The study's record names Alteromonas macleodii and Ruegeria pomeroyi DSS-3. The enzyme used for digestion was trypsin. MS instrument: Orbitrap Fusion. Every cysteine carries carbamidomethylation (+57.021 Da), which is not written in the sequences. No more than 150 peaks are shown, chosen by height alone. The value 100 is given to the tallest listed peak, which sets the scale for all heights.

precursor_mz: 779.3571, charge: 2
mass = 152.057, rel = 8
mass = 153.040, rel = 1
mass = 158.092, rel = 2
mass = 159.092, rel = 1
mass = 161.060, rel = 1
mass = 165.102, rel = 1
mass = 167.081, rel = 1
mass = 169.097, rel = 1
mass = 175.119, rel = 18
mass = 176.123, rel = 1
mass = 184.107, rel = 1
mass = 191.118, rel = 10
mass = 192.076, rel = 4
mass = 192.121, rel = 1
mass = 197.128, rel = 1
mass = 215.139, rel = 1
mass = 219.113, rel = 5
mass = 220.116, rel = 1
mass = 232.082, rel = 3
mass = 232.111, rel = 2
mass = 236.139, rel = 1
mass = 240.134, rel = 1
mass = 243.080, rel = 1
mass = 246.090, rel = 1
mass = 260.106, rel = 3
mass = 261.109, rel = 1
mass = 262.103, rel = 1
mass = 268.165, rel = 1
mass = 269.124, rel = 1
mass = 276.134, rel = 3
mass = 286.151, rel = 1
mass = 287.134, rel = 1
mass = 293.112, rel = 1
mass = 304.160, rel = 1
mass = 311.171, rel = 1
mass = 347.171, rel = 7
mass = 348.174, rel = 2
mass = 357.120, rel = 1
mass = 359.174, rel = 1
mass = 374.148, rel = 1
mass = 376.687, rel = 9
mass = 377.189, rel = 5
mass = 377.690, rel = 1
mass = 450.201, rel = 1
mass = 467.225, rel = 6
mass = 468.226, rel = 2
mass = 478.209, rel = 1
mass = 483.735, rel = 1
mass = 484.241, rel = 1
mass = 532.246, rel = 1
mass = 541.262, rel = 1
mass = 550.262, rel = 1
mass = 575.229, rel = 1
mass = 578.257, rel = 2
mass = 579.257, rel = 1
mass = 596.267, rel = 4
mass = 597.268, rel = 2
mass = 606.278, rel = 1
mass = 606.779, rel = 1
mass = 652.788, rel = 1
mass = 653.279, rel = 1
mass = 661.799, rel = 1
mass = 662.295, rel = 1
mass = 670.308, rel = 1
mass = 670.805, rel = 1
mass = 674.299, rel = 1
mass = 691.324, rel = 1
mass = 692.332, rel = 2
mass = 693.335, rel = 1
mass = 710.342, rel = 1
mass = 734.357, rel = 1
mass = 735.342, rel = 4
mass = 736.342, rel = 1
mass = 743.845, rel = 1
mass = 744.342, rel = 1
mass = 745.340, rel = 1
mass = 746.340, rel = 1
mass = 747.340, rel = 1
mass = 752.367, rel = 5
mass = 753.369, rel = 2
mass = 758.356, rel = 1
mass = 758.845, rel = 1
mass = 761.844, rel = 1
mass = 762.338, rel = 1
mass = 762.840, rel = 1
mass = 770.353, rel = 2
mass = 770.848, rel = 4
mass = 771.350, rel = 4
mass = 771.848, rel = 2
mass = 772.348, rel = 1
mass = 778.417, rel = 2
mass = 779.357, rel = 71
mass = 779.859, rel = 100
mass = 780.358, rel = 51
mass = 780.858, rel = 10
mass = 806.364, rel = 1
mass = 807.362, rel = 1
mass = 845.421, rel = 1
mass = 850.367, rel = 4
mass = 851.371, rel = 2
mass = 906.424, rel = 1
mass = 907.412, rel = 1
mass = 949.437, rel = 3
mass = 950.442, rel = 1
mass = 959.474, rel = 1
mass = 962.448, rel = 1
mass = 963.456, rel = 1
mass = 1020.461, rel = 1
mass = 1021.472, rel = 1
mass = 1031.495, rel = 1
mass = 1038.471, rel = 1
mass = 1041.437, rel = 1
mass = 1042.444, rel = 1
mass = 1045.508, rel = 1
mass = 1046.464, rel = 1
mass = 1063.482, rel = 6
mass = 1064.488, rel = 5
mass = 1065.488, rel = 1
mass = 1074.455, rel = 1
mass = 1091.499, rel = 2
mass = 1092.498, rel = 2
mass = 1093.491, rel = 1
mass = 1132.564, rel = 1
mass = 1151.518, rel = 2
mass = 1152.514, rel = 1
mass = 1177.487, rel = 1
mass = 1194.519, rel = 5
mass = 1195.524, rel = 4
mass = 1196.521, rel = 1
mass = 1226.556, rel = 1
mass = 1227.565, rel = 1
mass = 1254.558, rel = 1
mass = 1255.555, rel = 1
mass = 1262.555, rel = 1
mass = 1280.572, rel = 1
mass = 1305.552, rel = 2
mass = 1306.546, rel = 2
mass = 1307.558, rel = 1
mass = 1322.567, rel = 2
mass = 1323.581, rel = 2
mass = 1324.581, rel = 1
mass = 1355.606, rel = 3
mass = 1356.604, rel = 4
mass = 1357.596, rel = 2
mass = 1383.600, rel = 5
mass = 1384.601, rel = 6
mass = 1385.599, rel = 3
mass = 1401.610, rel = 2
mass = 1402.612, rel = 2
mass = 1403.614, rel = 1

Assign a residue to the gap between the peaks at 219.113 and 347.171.
The gap amounts to 128.058; the matching residue is glutamine (Q) at residue mass 128.059.

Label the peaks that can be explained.
175.119: y1
304.160: y2
467.225: y3
596.267: y4
752.367: y5
483.735: y7++
606.278: y9++
670.308: y10++
743.845: y11++
219.113: b2
347.171: b3
478.209: b4
691.324: b6
962.448: b8
1091.499: b9
1254.558: b10
1383.600: b11
158.092: y1-NH3
286.151: y2-H2O
287.134: y2-NH3
450.201: y3-NH3
578.257: y4-H2O
734.357: y5-H2O
735.342: y5-NH3
850.367: y6-NH3
949.437: y7-NH3
1063.482: y8-NH3
532.246: y8-NH3++
1194.519: y9-NH3
1322.567: y10-NH3
661.799: y10-NH3++
575.229: b5-NH3
674.299: b6-NH3
191.118: a2
1226.556: a10
1355.606: a11
770.353: precursor-H2O++
770.848: precursor-NH3++
779.357: precursor++
232.111: QM-CO internal
246.090: MN internal
260.106: QM internal
276.134: FQ internal
293.112: EY internal
374.148: QMN internal
176.123: y1 isotope
192.121: a2 isotope
220.116: b2 isotope
261.109: QM internal isotope
348.174: b3 isotope
468.226: y3 isotope
484.241: y7++ isotope
579.257: y4-H2O isotope
597.268: y4 isotope
606.779: y9++ isotope
662.295: y10-NH3++ isotope
670.805: y10++ isotope
736.342: y5-NH3 isotope
744.342: y11++ isotope
753.369: y5 isotope
771.350: precursor-NH3++ isotope
771.848: precursor-NH3++ 2nd isotope
772.348: precursor-NH3++ 3rd isotope
779.859: precursor++ isotope
780.358: precursor++ 2nd isotope
780.858: precursor++ 3rd isotope
851.371: y6-NH3 isotope
950.442: y7-NH3 isotope
963.456: b8 isotope
1064.488: y8-NH3 isotope
1065.488: y8-NH3 2nd isotope
1092.498: b9 isotope
1195.524: y9-NH3 isotope
1196.521: y9-NH3 2nd isotope
1227.565: a10 isotope
1255.555: b10 isotope
1323.581: y10-NH3 isotope
1324.581: y10-NH3 2nd isotope
1356.604: a11 isotope
1357.596: a11 2nd isotope
1384.601: b11 isotope
1385.599: b11 2nd isotope

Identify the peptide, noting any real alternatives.
AFQMNVDREYER (prob. 99%)

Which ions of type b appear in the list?
b2, b3, b4, b6, b8, b9, b10 and b11.